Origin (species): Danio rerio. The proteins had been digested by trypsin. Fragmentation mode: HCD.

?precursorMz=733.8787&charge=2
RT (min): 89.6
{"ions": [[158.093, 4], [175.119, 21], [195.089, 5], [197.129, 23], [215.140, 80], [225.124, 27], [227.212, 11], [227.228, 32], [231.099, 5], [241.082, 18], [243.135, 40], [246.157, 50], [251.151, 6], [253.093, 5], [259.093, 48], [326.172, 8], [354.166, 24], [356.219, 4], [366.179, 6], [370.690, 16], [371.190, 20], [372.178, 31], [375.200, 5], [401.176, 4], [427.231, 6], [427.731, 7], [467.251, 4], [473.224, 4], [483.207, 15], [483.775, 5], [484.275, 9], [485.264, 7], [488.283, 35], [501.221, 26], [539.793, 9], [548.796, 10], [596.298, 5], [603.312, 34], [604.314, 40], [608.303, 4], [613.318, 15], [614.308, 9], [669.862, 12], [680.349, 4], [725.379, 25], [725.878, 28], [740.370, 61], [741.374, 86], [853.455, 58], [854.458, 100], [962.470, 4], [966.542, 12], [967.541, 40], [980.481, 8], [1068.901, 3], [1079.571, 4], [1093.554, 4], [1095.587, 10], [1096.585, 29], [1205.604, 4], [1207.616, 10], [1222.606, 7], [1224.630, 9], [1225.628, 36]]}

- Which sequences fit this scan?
  ELEEILHDLEAR
Conf.: 99%

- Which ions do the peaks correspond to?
  158.093 is y1-NH3; 175.119 is y1; 215.140 is a2; 225.124 is b2-H2O; 231.099 is EE-CO internal; 241.082 is EE-H2O internal; 243.135 is b2; 246.157 is y2; 251.151 is LH internal; 253.093 is HD internal; 259.093 is EE internal; 354.166 is b3-H2O; 356.219 is EIL internal; 366.179 is LHD internal; 370.690 is y6++; 372.178 is b3; 375.200 is y3; 427.231 is y7++; 473.224 is a4; 483.207 is b4-H2O; 483.775 is y8++; 485.264 is LEEI internal; 488.283 is y4; 501.221 is b4; 596.298 is b5-H2O; 603.312 is y5; 614.308 is b5; 740.370 is y6; 853.455 is y7; 966.542 is y8; 1095.587 is y9; 1224.630 is y10

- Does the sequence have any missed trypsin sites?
  No missed cleavages.

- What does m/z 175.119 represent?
  The peak at m/z 175.119 is assigned to y1, which represents the last residue (R), charge 1+.